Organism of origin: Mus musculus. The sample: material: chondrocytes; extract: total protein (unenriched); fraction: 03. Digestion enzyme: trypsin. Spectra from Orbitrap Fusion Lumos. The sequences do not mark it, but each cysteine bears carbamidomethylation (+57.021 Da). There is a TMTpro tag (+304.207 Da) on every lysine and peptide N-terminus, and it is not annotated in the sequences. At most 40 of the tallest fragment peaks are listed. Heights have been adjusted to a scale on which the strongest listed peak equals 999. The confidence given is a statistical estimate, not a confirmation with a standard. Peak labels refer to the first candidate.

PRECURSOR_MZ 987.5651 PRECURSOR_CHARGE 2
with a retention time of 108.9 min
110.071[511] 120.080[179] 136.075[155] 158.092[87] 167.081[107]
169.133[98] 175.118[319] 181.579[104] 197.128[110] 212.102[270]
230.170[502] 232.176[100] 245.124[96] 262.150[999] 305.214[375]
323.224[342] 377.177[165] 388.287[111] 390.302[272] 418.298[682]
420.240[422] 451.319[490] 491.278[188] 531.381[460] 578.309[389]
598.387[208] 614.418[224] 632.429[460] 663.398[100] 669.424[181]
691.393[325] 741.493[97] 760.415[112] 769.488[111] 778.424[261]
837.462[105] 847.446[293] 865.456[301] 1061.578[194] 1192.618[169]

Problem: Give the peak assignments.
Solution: 451.319 y1 +K; 598.387 y2 +F; 669.424 y3 +A; 420.240 b1 +D; 491.278 b2 +A; 578.309 b3 +S; 691.393 b4 +L; 778.424 b5 +S; 865.456 b6 +S; 1061.578 b8 +PV; 1192.618 b9 +M; 760.415 b5-H2O; 847.446 b6-H2O; 663.398 a4; 837.462 a6; 120.080 imm F; 305.214 cleaved tag

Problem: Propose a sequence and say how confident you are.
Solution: DASLSSPVMLAFK, near certain

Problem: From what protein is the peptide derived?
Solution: Translin-associated protein X (Tsnax, Q9QZE7), residues 28 to 40.